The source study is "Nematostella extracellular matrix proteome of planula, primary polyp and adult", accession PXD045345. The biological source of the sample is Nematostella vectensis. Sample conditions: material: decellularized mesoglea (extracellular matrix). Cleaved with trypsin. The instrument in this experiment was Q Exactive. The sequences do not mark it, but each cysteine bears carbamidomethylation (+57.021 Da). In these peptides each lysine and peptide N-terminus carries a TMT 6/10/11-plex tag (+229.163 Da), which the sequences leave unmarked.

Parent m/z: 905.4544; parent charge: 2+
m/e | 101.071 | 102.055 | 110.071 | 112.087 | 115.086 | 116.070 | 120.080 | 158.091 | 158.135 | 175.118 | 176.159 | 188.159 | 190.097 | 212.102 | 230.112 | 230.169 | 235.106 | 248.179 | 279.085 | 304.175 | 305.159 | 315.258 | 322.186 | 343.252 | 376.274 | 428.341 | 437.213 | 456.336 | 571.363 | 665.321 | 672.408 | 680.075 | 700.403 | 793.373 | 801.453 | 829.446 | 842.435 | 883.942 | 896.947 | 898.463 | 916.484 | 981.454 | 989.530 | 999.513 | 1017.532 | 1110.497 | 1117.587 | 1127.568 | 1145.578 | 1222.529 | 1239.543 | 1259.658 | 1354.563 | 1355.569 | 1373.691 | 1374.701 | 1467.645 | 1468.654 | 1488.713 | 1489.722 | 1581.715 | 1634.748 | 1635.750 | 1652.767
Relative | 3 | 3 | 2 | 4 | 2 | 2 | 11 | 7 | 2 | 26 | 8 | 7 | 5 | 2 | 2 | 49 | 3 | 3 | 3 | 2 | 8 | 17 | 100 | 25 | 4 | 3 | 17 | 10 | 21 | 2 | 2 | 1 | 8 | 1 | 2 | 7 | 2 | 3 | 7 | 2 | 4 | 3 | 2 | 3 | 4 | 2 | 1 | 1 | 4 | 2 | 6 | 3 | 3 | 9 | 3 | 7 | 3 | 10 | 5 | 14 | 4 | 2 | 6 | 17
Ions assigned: y1 = 175.118; y2 = 322.186; y3 = 437.213; y5 = 665.321; y6 = 793.373; y8 = 981.454; y9 = 1110.497; y10 = 1239.543; y11 = 1354.563; y12 = 1467.645; b1 = 343.252; b2 = 456.336; b3 = 571.363; b4 = 700.403; b5 = 829.446; b6 = 916.484; b7 = 1017.532; b8 = 1145.578; b10 = 1373.691; b11 = 1488.713; y1-NH3 = 158.091; y2-H2O = 304.175; y2-NH3 = 305.159; y10-NH3 = 1222.529; b6-H2O = 898.463; b7-H2O = 999.513; b8-H2O = 1127.568; a1 = 315.258; a2 = 428.341; a4 = 672.408; a5 = 801.453; a7 = 989.530; a8 = 1117.587; precursor-NH3^2+ = 896.947; internal TQ-H2O = 212.102; internal TQ = 230.112; Imm-Q = 101.071; Imm-E = 102.055; Imm-R-NH3 = 112.087; Imm-F = 120.080; whole tag = 230.169
Candidate sequences:
1) LLDEQ(deam)STQIDDFR, probability 0.99
Formula: C75[13C]4H125N18[15N]O29
Matched intensity: 77%
Neutral mass: 1808.894 Da
Order taken from the database: I9-D10